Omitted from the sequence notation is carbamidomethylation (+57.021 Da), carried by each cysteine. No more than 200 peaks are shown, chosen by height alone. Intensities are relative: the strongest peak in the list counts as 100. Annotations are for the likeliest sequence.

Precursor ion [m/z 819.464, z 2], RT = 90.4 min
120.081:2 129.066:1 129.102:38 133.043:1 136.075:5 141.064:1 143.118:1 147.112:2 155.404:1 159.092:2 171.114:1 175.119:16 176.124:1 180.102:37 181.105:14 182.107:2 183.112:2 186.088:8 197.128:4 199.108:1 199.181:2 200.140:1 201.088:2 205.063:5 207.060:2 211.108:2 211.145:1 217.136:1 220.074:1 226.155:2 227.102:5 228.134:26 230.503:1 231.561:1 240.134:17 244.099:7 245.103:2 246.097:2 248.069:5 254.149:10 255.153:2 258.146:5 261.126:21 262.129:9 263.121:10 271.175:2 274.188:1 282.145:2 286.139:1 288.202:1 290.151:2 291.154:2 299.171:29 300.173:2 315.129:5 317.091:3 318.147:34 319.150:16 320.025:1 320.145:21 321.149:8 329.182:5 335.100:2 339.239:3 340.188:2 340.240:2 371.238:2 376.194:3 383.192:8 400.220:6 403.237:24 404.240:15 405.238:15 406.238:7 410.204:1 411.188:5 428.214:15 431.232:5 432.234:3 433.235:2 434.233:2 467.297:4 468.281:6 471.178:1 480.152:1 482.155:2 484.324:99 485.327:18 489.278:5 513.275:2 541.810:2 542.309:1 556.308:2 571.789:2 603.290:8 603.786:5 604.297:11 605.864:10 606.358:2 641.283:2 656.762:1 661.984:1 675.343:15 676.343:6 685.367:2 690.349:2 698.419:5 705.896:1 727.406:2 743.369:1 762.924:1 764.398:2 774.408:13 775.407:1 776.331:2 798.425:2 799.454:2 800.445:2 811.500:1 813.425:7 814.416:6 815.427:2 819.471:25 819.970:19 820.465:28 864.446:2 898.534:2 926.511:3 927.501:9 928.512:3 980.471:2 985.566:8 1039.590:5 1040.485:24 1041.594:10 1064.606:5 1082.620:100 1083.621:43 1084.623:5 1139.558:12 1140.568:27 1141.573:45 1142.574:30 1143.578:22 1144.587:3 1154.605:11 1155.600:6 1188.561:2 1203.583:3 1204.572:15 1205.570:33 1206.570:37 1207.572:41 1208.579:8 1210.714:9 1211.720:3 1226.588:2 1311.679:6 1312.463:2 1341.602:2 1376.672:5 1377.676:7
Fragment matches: 175.119 y1+, 176.124 y1+ 13C, 200.140 a2+, 211.108 b2-NH3+, 228.134 b2+, 271.175 a3+, 274.188 y2+, 282.145 b3-NH3+, 299.171 b3+, 300.173 b3+ 13C, 315.129 internal-NAE, 329.182 internal-AEK, 400.220 a4+, 410.204 b4-H2O+, 411.188 b4-NH3+, 428.214 b4+, 467.297 y4-NH3+, 484.324 y4+, 485.327 y4+ 13C, 541.810 y10++, 542.309 y10++ 13C, 556.308 b5+, 605.864 y11++, 698.419 y6+, 705.896 y13++, 762.924 y14++, 811.500 y7+, 898.534 y8+, 985.566 y9+, 1064.606 y10-H2O+, 1082.620 y10+, 1083.621 y10+ 13C, 1084.623 y10+ 13C2, 1154.605 b11+, 1155.600 b11+ 13C, 1210.714 y11+, 1211.720 y11+ 13C
Peptide matches: {"LNAEKPSSIVDPLVR": 0.99}
Modified residues: none
Elemental formula: C72H124N20O23
Theoretical neutral mass: 1636.9148 Da
Bonds covered: 12 of 14
Protein: 1-phosphatidylinositol 4,5-bisphosphate phosphodiesterase delta-3 (Plcd3, Q8K2J0)
Location: 671-685
Organism: Mus musculus
Further peaks fit a co-eluting peptide: AGGLDWPEATEGPPSR (2+, m/z 820.39): 129.066 b2+, 186.088 b3+, 513.275 y5+, 743.369 y7+, 1341.602 y12+

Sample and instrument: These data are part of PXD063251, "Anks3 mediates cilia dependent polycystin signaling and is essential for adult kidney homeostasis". The specimen is from Mus musculus. The sample: strain: Pkd1 flox/flox; Pax8rtTA; TetOCre; material: primary kidney cell culture; extract: anti-Anks3 immunoprecipitate, 75 kDa gel band. The digest was prepared with trypsin. The spectra were recorded on Q Exactive Plus.